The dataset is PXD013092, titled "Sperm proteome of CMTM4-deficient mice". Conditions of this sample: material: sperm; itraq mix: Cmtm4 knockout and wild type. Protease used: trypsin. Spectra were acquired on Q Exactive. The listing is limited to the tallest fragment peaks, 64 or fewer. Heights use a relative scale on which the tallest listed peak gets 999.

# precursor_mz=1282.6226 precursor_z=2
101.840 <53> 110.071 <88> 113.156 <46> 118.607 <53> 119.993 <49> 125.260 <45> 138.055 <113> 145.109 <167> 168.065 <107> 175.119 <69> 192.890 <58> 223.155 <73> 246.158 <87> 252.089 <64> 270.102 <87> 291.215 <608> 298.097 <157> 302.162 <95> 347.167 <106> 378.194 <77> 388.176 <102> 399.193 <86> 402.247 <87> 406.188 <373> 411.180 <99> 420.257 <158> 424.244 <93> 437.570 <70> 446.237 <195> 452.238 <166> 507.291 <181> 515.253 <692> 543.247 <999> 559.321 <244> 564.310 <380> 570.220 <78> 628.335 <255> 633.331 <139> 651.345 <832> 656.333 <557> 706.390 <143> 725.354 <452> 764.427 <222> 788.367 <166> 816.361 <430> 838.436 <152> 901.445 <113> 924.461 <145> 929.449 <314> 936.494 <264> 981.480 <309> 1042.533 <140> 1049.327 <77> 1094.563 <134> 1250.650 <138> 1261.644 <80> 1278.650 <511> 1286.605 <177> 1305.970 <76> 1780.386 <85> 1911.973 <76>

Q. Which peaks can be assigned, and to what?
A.
y1 291.215
y2 420.257
y3 507.291
y4 564.310
y5 651.345
y6 764.427
y7 924.461
y8 981.480
y9 1094.563
y11 1278.650
b1 246.158
b2 406.188
b3 543.247
b4 656.333
b5 816.361
b6 929.449
b7 1042.533
b9 1286.605
y2-H2O 402.247
y5-H2O 633.331
b2-H2O 388.176
a2 378.194
a3 515.253
a4 628.335
a5 788.367
int C(+57.02)H-CO 270.102
int C(+57.02)H 298.097
int C(+57.02)HL 411.180
imm. H 110.071
cleaved tag 145.109

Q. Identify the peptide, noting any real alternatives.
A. (+144.10)-TC(+57.02)HLC(+57.02)LLEDPSLGC(+57.02)ISGSEK(+144.10)
Match confidence: 0.99
Other candidates: none in contention

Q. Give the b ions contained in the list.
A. b1, b2, b3, b4, b5, b6, b7 and b9.

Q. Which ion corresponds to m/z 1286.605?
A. m/z 1286.605 represents b9, namely the first 9 residues (TCHLCLLED), charge 1+.

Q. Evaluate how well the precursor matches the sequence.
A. The error is -0.7 ppm, given a calculated m/z of 1282.6235.

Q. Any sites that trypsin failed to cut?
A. None.